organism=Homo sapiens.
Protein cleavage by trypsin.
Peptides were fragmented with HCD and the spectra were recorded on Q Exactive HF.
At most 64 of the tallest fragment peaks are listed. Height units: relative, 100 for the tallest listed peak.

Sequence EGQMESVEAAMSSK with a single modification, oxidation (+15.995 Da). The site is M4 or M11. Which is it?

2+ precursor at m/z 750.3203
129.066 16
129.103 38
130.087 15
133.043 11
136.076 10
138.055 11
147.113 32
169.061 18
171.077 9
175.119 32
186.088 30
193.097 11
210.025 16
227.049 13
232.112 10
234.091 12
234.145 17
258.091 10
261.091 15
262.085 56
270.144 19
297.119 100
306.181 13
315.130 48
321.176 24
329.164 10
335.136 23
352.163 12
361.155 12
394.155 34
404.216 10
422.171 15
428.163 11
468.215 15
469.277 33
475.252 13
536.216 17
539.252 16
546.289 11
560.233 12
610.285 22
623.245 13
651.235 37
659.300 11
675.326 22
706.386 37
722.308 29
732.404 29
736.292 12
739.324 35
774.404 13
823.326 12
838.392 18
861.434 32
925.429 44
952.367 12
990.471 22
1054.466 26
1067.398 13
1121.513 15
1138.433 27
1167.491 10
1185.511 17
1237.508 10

The evidence from y7+ at 739.324, y9+ at 925.429 and y10+ at 1054.466 fits M11 and not M4. The peptide is EGQMESVEAAM(ox)SSK, with the modification on M11.

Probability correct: 0.99
Interpreted peaks: {"y1+": 147.11, "y2+": 234.15, "y3+": 321.18, "y4+": 468.22, "y5+": 539.25, "y6+": 610.29, "y7+": 739.32, "y8+": 838.39, "y9+": 925.43, "y10+": 1054.47, "y11+": 1185.51, "b3+": 315.13, "y1-H2O+": 129.10, "y1-NH3+": 130.09, "y4-CH4SO+": 404.22, "y5-CH4SO+": 475.25, "y6-CH4SO+": 546.29, "y7-CH4SO+": 675.33, "y7-NH3+": 722.31, "y9-CH4SO+": 861.43, "y10-CH4SO+": 990.47, "y11-CH4SO+": 1121.51, "y11-H2O+": 1167.49, "b2-H2O+": 169.06, "b3-H2O+": 297.12, "b4-H2O+": 428.16}